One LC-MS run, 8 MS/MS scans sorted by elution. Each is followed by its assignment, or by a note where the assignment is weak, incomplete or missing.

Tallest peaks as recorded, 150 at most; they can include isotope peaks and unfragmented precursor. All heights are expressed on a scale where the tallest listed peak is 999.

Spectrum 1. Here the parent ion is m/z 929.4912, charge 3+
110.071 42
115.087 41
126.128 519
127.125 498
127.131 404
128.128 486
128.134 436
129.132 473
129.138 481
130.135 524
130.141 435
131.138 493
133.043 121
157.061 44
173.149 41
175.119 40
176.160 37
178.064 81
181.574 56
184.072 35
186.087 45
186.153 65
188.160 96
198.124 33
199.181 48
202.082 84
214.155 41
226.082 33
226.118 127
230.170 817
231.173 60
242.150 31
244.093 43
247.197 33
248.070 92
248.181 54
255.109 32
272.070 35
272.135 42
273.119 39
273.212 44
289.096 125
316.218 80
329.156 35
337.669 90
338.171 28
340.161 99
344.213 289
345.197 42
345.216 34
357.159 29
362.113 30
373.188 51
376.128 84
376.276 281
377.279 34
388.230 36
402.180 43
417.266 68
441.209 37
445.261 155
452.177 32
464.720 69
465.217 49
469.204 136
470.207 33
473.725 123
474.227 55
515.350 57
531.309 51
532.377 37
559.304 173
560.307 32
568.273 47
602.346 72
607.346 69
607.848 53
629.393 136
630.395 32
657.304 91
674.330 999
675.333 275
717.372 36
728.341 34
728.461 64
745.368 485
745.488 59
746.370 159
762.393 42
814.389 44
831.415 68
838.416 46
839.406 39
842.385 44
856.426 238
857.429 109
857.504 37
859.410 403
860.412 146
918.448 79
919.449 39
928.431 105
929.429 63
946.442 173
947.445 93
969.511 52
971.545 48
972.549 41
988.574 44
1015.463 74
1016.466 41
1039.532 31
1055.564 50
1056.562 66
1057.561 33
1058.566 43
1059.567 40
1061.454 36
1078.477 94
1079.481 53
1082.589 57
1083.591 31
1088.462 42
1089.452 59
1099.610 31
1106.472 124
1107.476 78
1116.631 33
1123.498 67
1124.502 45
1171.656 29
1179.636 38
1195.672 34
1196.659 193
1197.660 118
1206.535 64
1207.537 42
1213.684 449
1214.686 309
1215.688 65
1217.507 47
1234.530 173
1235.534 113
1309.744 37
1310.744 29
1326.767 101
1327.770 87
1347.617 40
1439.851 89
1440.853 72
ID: [+229.1629]-NTNDANSC[+57.0215]QIIIPQNQ[+0.9840]VNRK[+229.1629]
Confidence: very likely, 90%
Alternatives: [+229.1629]-NTNDANSC[+57.0215]QIIIPQN[+0.9840]QVNRK[+229.1629] [long shot, 10%]
The peaks do not settle the modification site.
Precursor neutral mass: 2785.452 Da; Order not fixed by the main ion series: N15-Q16, V17-N18
Annotated peaks, taking the likeliest candidate:
  376.28 y1+
  532.38 y2+
  745.49 y4+
  988.57 y6+
  1116.63 y7+
  1213.68 y8+
  607.35 y8++
  1326.77 y9+
  1439.85 y10+
  344.21 b1+
  445.26 b2+
  559.30 b3+
  674.33 b4+
  745.37 b5+
  859.41 b6+
  946.44 b7+
  1106.47 b8+
  1234.53 b9+
  1347.62 b10+
  515.35 y2-NH3+
  629.39 y3-NH3+
  728.46 y4-NH3+
  857.50 y5-NH3+
  971.55 y6-NH3+
  1099.61 y7-NH3+
  1196.66 y8-NH3+
  1309.74 y9-NH3+
  657.30 b4-NH3+
  728.34 b5-NH3+
  842.39 b6-NH3+
  1088.46 b8-H2O+
  1089.45 b8-NH3+
  1217.51 b9-NH3+
  316.22 a1+
  417.27 a2+
  531.31 a3+
  717.37 a5+
  831.42 a6+
  918.45 a7+
  1078.48 a8+
  1206.54 a9+
  184.07 internal-NS-H2O
  186.09 internal-AN
  198.12 internal-PQ-CO
  202.08 internal-NS
  214.16 internal-QI-CO
  226.12 internal-PQ
  242.15 internal-QI
  244.09 internal-NQ[+0.9840]
  248.07 internal-SC[+57.0215]
  255.11 internal-ANS-H2O
  273.12 internal-ANS
  289.10 internal-C[+57.0215]Q
  340.16 internal-PQN
  362.11 internal-NSC[+57.0215]
  376.13 internal-SC[+57.0215]Q
  402.18 internal-C[+57.0215]QI
  469.20 internal-PQNQ[+0.9840]
  568.27 internal-PQNQ[+0.9840]V
  133.04 imm C(cam)
  230.17 intact tag
  126.13 reporter ion
  127.13 reporter ion
  127.13 reporter ion
  128.13 reporter ion
  128.13 reporter ion
  129.13 reporter ion
  129.14 reporter ion
  130.14 reporter ion
  130.14 reporter ion
  131.14 reporter ion
  231.17 intact tag iso1
  345.22 b1+ iso1
  377.28 y1+ iso1
  470.21 internal-PQNQ[+0.9840] iso1
  560.31 b3+ iso1
  607.85 y8++ iso1
  630.40 y3-NH3+ iso1
  675.33 b4+ iso1
  746.37 b5+ iso1
  860.41 b6+ iso1
  919.45 a7+ iso1
  947.45 b7+ iso1
  972.55 y6-NH3+ iso1
  1079.48 a8+ iso1
  1107.48 b8+ iso1
  1197.66 y8-NH3+ iso1
  1207.54 a9+ iso1
  1214.69 y8+ iso1
  1215.69 y8+ iso2
  1235.53 b9+ iso1
  1310.74 y9-NH3+ iso1
  1327.77 y9+ iso1
  1440.85 y10+ iso1

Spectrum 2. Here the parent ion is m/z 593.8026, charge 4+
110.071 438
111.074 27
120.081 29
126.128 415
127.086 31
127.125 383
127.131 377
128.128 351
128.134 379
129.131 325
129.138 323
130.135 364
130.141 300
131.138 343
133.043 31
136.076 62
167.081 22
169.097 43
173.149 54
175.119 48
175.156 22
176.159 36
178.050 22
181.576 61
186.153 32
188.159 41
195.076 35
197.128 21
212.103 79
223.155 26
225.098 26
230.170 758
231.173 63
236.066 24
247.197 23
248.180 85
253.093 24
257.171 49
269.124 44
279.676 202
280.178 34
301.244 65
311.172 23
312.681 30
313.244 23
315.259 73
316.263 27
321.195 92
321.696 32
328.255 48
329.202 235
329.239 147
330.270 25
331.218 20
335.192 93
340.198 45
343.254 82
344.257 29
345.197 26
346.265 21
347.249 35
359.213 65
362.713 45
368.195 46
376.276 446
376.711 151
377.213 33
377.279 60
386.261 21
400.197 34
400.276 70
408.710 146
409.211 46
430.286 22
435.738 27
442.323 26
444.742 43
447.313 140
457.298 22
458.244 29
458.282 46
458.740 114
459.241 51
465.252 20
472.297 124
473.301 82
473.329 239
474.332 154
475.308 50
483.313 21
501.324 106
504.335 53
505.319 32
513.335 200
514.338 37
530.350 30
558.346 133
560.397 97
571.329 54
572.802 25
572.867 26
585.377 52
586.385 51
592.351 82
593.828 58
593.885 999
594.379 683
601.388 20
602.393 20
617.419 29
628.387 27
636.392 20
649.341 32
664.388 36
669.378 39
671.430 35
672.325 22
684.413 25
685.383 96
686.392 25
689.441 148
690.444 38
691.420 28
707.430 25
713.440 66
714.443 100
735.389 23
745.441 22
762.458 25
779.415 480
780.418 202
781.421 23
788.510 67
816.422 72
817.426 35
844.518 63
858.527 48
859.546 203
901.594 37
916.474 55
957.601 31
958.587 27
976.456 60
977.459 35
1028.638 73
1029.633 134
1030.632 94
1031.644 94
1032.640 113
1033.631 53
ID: [+229.1629]-VATYDHIGPNVC[+57.0215]MGDHK[+229.1629]
Confidence: near certain, 99%
Protein's organism: Mus musculus; Precursor neutral mass: 2371.181 Da; Order not fixed by the main ion series: G8-N10, G14-D15
Annotated peaks:
  376.28 y1+
  513.34 y2+
  257.17 y2++
  685.38 y4+
  816.42 y5+
  976.46 y6+
  672.33 y10++
  329.24 b1+
  400.28 b2+
  501.32 b3+
  664.39 b4+
  779.42 b5+
  916.47 b6+
  458.74 b6++
  649.34 b10++
  483.31 b3-H2O+
  301.24 a1+
  473.33 a3+
  636.39 a4+
  269.12 internal-GPN
  311.17 internal-PNV
  368.20 internal-GPNV
  110.07 imm H
  133.04 imm C(cam)
  136.08 imm Y
  230.17 intact tag
  126.13 reporter ion
  127.13 reporter ion
  127.13 reporter ion
  128.13 reporter ion
  128.13 reporter ion
  129.13 reporter ion
  129.14 reporter ion
  130.14 reporter ion
  130.14 reporter ion
  131.14 reporter ion
  111.07 imm H iso1
  231.17 intact tag iso1
  377.28 y1+ iso1
  459.24 b6++ iso1
  474.33 a3+ iso1
  514.34 y2+ iso1
  686.39 y4+ iso1
  780.42 b5+ iso1
  781.42 b5+ iso2
  817.43 y5+ iso1
  977.46 y6+ iso1

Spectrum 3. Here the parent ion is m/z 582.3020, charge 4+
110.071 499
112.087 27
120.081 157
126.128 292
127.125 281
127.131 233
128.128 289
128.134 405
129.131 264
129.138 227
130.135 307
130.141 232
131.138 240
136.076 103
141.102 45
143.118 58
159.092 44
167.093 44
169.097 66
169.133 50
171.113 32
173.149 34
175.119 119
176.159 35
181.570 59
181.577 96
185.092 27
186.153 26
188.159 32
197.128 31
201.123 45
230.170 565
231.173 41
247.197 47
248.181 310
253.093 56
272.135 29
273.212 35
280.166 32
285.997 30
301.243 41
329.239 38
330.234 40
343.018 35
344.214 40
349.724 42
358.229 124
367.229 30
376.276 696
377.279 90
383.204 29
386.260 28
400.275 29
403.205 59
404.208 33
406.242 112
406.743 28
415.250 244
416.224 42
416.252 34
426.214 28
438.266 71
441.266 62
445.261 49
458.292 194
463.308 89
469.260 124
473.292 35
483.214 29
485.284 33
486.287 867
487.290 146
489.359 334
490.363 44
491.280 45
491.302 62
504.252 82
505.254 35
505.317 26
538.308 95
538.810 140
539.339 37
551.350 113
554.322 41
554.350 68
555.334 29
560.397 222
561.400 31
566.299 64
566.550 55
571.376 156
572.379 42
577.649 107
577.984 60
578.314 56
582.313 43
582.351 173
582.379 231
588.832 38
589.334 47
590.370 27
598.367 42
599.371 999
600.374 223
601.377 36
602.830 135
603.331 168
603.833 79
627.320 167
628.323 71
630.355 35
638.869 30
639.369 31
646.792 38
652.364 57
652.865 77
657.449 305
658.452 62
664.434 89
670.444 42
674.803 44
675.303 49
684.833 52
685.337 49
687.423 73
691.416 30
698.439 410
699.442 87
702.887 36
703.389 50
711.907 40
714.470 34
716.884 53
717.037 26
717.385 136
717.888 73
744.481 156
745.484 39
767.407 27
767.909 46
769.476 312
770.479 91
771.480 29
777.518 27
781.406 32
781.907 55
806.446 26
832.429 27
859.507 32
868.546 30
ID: [+229.1629]-NFSLRIDEVEEM[+15.9949]LTNNR via the M+1 peak
Confidence: toss-up, 60%
Alternatives: other [toss-up, 40%]
Precursor neutral mass: 2325.179 Da (M+1 peak)
Annotated peaks:
  175.12 y1+
  403.21 y3+
  504.25 y4+
  344.21 b1+
  491.28 b2+
  538.31 b7++
  602.83 b8++
  652.36 b9++
  716.88 b10++
  781.41 b11++
  272.14 y2-NH3+
  415.25 b5-H2O++
  112.09 imm R-NH3
  120.08 imm F
  230.17 intact tag
  126.13 reporter ion
  127.13 reporter ion
  127.13 reporter ion
  128.13 reporter ion
  128.13 reporter ion
  129.13 reporter ion
  129.14 reporter ion
  130.14 reporter ion
  130.14 reporter ion
  131.14 reporter ion
  231.17 intact tag iso1
  404.21 y3+ iso1
  505.25 y4+ iso1
  538.81 b7++ iso1
  603.33 b8++ iso1
  603.83 b8++ iso2
  652.87 b9++ iso1
  717.39 b10++ iso1
  717.89 b10++ iso2
  781.91 b11++ iso1

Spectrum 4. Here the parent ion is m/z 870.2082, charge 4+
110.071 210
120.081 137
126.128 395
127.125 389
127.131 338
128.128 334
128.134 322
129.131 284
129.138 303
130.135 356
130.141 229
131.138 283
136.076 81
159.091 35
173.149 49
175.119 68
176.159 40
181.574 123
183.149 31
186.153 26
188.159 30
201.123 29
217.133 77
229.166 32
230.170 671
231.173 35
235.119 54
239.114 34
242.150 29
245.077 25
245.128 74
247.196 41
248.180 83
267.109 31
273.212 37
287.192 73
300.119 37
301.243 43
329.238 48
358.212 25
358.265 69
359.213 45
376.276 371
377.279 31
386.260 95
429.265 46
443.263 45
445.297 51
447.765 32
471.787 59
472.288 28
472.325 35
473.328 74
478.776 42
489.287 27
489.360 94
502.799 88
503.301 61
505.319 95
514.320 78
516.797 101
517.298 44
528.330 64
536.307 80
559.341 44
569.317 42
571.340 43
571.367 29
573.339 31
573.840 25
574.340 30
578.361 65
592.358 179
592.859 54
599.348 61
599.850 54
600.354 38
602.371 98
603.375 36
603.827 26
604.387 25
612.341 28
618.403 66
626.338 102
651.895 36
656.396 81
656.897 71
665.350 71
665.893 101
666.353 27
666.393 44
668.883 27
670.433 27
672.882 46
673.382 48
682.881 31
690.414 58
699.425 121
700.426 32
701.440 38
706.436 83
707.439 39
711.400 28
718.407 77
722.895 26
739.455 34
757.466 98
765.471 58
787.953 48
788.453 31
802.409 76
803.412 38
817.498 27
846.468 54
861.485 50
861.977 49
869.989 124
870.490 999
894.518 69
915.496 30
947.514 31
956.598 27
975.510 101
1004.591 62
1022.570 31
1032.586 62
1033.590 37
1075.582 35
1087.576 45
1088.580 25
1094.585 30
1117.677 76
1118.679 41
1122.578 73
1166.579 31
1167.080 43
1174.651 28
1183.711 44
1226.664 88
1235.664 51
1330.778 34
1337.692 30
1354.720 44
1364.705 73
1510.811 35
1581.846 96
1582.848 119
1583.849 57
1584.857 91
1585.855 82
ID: [+229.1629]-GRPITMFIPSDVDNYDDIRTELPPEK[+229.1629] via the M+1 peak
Confidence: very likely, 90%
Protein's organism: Mus musculus; Precursor neutral mass: 3476.804 Da (M+1 peak); Order not fixed by the main ion series: R2-M6, P9-D11, V12-D17, I18-L22
Annotated peaks:
  376.28 y1+
  505.32 y2+
  602.37 y3+
  699.43 y4+
  656.40 y9++
  1166.58 y18++
  287.19 b1+
  443.26 b6++
  1032.59 b7+
  516.80 b7++
  573.34 b8++
  722.90 b11++
  358.27 y1-H2O+
  1004.59 a7+
  120.08 imm F
  136.08 imm Y
  230.17 intact tag
  126.13 reporter ion
  127.13 reporter ion
  127.13 reporter ion
  128.13 reporter ion
  128.13 reporter ion
  129.13 reporter ion
  129.14 reporter ion
  130.14 reporter ion
  130.14 reporter ion
  131.14 reporter ion
  231.17 intact tag iso1
  377.28 y1+ iso1
  517.30 b7++ iso1
  573.84 b8++ iso1
  574.34 b8++ iso2
  603.38 y3+ iso1
  656.90 y9++ iso1
  700.43 y4+ iso1
  1033.59 b7+ iso1
  1167.08 y18++ iso1

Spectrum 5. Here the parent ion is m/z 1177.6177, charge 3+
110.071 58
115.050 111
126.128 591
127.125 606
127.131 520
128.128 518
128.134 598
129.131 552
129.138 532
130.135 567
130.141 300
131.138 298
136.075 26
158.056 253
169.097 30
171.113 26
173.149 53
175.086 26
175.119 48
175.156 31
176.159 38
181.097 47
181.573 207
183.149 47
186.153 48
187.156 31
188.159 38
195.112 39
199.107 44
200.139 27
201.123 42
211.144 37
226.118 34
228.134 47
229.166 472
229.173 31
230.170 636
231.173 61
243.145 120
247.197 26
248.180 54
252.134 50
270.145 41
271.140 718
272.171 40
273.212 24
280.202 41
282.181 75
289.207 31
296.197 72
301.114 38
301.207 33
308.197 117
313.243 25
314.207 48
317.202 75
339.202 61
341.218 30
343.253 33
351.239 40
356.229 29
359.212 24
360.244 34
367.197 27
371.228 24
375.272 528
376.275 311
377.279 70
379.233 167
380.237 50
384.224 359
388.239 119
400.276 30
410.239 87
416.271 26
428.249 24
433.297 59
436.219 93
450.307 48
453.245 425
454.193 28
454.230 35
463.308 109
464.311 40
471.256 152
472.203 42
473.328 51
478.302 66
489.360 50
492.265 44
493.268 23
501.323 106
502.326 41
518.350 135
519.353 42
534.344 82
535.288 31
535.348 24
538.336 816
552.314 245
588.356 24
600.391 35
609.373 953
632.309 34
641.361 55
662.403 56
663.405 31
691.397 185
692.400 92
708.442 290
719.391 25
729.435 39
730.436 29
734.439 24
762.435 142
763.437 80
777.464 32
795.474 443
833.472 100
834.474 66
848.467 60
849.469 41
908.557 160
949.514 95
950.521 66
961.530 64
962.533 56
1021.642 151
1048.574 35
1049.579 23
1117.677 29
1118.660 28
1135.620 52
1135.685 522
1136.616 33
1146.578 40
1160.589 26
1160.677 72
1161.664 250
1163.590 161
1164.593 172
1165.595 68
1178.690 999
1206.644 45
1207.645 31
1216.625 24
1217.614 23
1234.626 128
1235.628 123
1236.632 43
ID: [+229.1629]-SALW[+3.9949]AAQSDAPPLAVAPTASDAASVTGEQASK[+229.1629]
Confidence: toss-up, 40%
Alternatives: other [toss-up, 60%]
Precursor neutral mass: 3529.831 Da
Annotated peaks:
  463.31 y2+
  534.34 y3+
  662.40 y4+
  848.47 y6+
  949.51 y7+
  1135.62 y9+
  1206.64 y10+
  317.20 b1+
  388.24 b2+
  501.32 b3+
  691.40 b4+
  762.44 b5+
  833.47 b6+
  961.53 b7+
  1163.59 b9+
  1234.63 b10+
  1216.63 b10-H2O+
  289.21 a1+
  360.24 a2+
  473.33 a3+
  663.41 a4+
  734.44 a5+
  230.17 intact tag
  126.13 reporter ion
  127.13 reporter ion
  127.13 reporter ion
  128.13 reporter ion
  128.13 reporter ion
  129.13 reporter ion
  129.14 reporter ion
  130.14 reporter ion
  130.14 reporter ion
  131.14 reporter ion
  231.17 intact tag iso1
  464.31 y2+ iso1
  502.33 b3+ iso1
  535.35 y3+ iso1
  692.40 b4+ iso1
  763.44 b5+ iso1
  834.47 b6+ iso1
  849.47 y6+ iso1
  950.52 y7+ iso1
  962.53 b7+ iso1
  1136.62 y9+ iso1
  1164.59 b9+ iso1
  1165.60 b9+ iso2
  1207.65 y10+ iso1
  1235.63 b10+ iso1
  1236.63 b10+ iso2

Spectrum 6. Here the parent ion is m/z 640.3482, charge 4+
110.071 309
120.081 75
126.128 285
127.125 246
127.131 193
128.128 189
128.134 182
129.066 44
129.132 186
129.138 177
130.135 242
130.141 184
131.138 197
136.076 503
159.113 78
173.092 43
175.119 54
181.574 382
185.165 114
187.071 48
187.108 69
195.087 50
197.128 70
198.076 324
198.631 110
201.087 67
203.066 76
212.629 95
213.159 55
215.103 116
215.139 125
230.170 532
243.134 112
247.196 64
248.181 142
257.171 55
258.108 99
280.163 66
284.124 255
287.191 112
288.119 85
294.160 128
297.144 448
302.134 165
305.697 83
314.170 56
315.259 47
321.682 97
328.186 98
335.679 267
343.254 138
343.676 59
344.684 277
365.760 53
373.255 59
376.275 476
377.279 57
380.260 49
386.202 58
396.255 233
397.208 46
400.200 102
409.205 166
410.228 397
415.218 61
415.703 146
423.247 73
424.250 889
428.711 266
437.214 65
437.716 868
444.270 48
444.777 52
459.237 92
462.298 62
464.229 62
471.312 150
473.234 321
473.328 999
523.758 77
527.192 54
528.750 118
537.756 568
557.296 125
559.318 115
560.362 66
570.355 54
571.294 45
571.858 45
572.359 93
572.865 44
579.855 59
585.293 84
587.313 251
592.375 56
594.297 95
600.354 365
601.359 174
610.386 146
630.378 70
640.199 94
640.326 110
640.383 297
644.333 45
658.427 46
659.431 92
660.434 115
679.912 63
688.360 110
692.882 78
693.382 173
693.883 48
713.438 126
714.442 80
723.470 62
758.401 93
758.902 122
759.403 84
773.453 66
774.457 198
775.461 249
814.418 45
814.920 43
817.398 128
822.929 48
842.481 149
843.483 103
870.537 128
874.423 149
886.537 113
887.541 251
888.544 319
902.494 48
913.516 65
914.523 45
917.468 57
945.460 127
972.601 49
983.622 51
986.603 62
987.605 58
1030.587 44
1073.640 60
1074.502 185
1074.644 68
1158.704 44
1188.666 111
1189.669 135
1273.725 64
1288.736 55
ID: [+229.1629]-IQELEAQMGVMREELGHK[+229.1629] via the M+2 peak
Confidence: very likely, 90%
Protein's organism: Mus musculus; Precursor neutral mass: 2557.364 Da (M+2 peak); Order not fixed by the main ion series: G9-V10, M11-L15
Annotated peaks:
  376.28 y1+
  257.17 y2++
  570.36 y3+
  410.23 y8+++
  692.88 y10++
  758.40 y11++
  343.25 b1+
  471.31 b2+
  600.35 b3+
  713.44 b4+
  842.48 b5+
  913.52 b6+
  315.26 a1+
  572.36 a3+
  110.07 imm H
  230.17 intact tag
  126.13 reporter ion
  127.13 reporter ion
  127.13 reporter ion
  128.13 reporter ion
  128.13 reporter ion
  129.13 reporter ion
  129.14 reporter ion
  130.14 reporter ion
  130.14 reporter ion
  131.14 reporter ion
  377.28 y1+ iso1
  601.36 b3+ iso1
  693.38 y10++ iso1
  693.88 y10++ iso2
  714.44 b4+ iso1
  758.90 y11++ iso1
  759.40 y11++ iso2
  843.48 b5+ iso1
  914.52 b6+ iso1

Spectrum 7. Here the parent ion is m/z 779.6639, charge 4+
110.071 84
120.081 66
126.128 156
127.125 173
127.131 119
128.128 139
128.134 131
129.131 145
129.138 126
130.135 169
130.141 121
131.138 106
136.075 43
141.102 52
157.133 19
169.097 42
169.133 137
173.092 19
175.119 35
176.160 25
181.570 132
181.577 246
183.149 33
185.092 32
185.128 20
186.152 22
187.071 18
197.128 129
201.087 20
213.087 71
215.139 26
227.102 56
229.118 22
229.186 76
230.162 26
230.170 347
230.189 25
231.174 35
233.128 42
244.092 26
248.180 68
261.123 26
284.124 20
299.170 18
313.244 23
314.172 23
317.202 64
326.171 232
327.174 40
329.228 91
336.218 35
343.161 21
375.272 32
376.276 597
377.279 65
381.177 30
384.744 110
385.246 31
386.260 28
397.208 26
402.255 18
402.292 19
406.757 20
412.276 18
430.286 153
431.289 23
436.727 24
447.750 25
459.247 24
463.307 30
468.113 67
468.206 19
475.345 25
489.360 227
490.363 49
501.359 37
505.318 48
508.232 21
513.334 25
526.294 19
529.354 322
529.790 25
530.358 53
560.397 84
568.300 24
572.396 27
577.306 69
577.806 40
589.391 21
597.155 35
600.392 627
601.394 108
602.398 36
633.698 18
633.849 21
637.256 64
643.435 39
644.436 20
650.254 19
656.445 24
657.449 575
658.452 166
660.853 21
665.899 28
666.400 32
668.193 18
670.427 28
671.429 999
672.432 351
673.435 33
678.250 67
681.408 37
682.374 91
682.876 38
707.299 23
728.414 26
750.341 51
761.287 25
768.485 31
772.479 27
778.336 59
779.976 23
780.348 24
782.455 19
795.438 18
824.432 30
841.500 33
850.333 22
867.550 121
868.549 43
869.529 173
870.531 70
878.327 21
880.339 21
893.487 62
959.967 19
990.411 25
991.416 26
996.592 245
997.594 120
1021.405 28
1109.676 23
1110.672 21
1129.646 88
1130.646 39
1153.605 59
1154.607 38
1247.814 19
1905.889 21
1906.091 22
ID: [+229.1629]-SLVAAPVEIAEC[+57.0215]GPEPIPYPDPALK[+229.1629] with an aluminium ion in place of three protons (+23.958 Da); the site is not settled
Confidence: very likely, 90%
Protein's organism: Mus musculus; Precursor neutral mass: 3114.626 Da
Annotated peaks:
  376.28 y1+
  489.36 y2+
  560.40 y3+
  657.45 y4+
  329.23 y4++
  893.49 y6+
  1153.61 y8+
  577.31 y8++
  633.85 y9++
  682.37 y10++
  317.20 b1+
  430.29 b2+
  529.35 b3+
  600.39 b4+
  671.43 b5+
  768.49 b6+
  867.55 b7+
  996.59 b8+
  1109.68 b9+
  568.30 y8-H2O++
  412.28 b2-H2O+
  402.29 a2+
  501.36 a3+
  572.40 a4+
  643.44 a5+
  141.10 internal-AP-CO
  157.13 internal-IA-CO
  169.10 internal-AP
  169.13 internal-PV-CO
  173.09 internal-AE-CO
  185.13 internal-IA
  197.13 internal-PV
  201.09 internal-AE
  227.10 internal-PE
  229.12 internal-VE
  233.13 internal-PY-CO
  261.12 internal-PY
  284.12 internal-GPE
  314.17 internal-EIA
  326.17 internal-PVE
  381.18 internal-GPEP
  397.21 internal-APVE
  707.30 internal-PIPYPD[+23.9581]
  136.08 imm Y
  230.17 intact tag
  126.13 reporter ion
  127.13 reporter ion
  127.13 reporter ion
  128.13 reporter ion
  128.13 reporter ion
  129.13 reporter ion
  129.14 reporter ion
  130.14 reporter ion
  130.14 reporter ion
  131.14 reporter ion
  231.17 intact tag iso1
  327.17 internal-PVE iso1
  377.28 y1+ iso1
  431.29 b2+ iso1
  490.36 y2+ iso1
  530.36 b3+ iso1
  577.81 y8++ iso1
  601.39 b4+ iso1
  602.40 b4+ iso2
  644.44 a5+ iso1
  658.45 y4+ iso1
  672.43 b5+ iso1
  673.44 b5+ iso2
  682.88 y10++ iso1
  868.55 b7+ iso1
  997.59 b8+ iso1
  1110.67 b9+ iso1
  1154.61 y8+ iso1

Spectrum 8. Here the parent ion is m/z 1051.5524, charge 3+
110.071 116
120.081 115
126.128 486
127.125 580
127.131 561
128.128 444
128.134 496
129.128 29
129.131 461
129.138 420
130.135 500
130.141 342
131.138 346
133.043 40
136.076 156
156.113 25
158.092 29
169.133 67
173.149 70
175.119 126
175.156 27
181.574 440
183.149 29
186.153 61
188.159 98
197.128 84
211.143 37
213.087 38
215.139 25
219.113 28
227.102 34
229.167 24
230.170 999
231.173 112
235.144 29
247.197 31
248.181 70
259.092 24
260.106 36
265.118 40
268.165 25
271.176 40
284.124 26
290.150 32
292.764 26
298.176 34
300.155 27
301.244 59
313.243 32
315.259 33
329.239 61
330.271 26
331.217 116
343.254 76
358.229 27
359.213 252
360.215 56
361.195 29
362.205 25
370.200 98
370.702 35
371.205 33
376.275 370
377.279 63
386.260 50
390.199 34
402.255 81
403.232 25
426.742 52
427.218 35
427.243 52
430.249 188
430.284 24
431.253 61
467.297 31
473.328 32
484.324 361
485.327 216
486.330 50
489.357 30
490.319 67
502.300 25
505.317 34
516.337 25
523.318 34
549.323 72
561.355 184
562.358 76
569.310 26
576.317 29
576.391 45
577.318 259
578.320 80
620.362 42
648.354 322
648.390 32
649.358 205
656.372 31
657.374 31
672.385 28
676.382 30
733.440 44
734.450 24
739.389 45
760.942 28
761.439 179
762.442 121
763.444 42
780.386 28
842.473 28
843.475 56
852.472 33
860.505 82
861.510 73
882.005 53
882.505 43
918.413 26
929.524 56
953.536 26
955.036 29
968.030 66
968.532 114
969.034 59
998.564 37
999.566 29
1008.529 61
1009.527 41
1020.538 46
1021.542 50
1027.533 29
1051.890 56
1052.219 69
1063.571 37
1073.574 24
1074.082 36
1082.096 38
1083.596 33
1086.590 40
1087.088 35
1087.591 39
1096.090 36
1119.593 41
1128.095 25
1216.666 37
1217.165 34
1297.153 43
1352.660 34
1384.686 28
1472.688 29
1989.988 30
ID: [+229.1629]-EAFAIVC[+57.0215]VPLSEVRDLDFANDANK[+229.1629] via the M+1 peak
Confidence: near certain, 98%
Protein's organism: Mus musculus; Precursor neutral mass: 3151.635 Da (M+1 peak); Order not fixed by the main ion series: V8-P9, L10-D17, F18-N20
Annotated peaks:
  376.28 y1+
  490.32 y2+
  561.36 y3+
  676.38 y4+
  1008.53 y7+
  359.21 b1+
  430.25 b2+
  577.32 b3+
  648.35 b4+
  761.44 b5+
  860.51 b6+
  1020.54 b7+
  1216.67 b9+
  331.22 a1+
  402.26 a2+
  549.32 a3+
  620.36 a4+
  733.44 a5+
  290.15 internal-AFA
  298.18 internal-PLS
  371.21 internal-VRD
  403.23 internal-AFAI
  427.22 internal-PLSE
  120.08 imm F
  133.04 imm C(cam)
  230.17 intact tag
  126.13 reporter ion
  127.13 reporter ion
  127.13 reporter ion
  128.13 reporter ion
  128.13 reporter ion
  129.13 reporter ion
  129.13 reporter ion
  129.14 reporter ion
  130.14 reporter ion
  130.14 reporter ion
  131.14 reporter ion
  231.17 intact tag iso1
  360.22 b1+ iso1
  377.28 y1+ iso1
  431.25 b2+ iso1
  562.36 y3+ iso1
  578.32 b3+ iso1
  649.36 b4+ iso1
  734.45 a5+ iso1
  762.44 b5+ iso1
  763.44 b5+ iso2
  861.51 b6+ iso1
  1009.53 y7+ iso1
  1021.54 b7+ iso1

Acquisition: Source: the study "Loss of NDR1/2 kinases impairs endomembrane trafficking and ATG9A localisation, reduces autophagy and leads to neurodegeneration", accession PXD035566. The material is from Mus musculus. Conditions of this sample: strain: C57BL/6J background; material: hippocampus; time: postnatal day 20; extract: total proteome (phospho-enrichment flow-through), high-pH reversed-phase fraction; tmt mix: 5 control and 5 Ndr1/2 double knockout hippocampi; fraction: high-pH fraction 4. Proteins were subjected to digestion with trypsin. The peptide ions were fragmented by HCD; the mass spectrometer was Orbitrap Eclipse.